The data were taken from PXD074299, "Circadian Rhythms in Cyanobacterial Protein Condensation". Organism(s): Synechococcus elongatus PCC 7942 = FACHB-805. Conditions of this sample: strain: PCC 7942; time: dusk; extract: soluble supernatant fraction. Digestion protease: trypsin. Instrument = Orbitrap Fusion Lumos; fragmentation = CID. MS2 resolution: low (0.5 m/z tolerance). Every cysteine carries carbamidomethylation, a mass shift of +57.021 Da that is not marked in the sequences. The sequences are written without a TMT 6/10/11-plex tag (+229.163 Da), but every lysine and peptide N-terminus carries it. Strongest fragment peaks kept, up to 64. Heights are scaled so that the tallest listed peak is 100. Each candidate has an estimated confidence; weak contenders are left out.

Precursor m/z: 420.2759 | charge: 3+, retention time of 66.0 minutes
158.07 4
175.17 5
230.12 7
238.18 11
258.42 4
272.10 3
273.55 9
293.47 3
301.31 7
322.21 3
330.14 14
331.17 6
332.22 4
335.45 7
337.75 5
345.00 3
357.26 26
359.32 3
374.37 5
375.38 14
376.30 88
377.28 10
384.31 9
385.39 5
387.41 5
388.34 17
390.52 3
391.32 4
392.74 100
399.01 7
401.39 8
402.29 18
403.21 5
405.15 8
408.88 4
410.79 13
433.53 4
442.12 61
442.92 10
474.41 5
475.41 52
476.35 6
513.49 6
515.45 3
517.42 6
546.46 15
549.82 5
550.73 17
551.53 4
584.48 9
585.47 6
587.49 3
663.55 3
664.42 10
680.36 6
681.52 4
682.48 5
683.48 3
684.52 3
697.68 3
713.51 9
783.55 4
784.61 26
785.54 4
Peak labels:
y1 +K 376.30
y2 +V 475.41
y2++ 238.18
y3 +A 546.46
y4++ +Q 337.75
y5++ +E 402.29
b4 713.51
b4++ 357.26
b5 +A 784.61
b5++ 392.74
b6++ +V 442.12
y1-NH3 359.32
y1 iso1 377.28
y2 iso1 476.35
Possible identities:
1) IIEQAVK, probability 0.99
Modified residues: only the fixed ones; Error: -0.3 ppm; Source protein: Large ribosomal subunit protein uL13 (rplM, Q31L33); Neutral mass: 1257.806 Da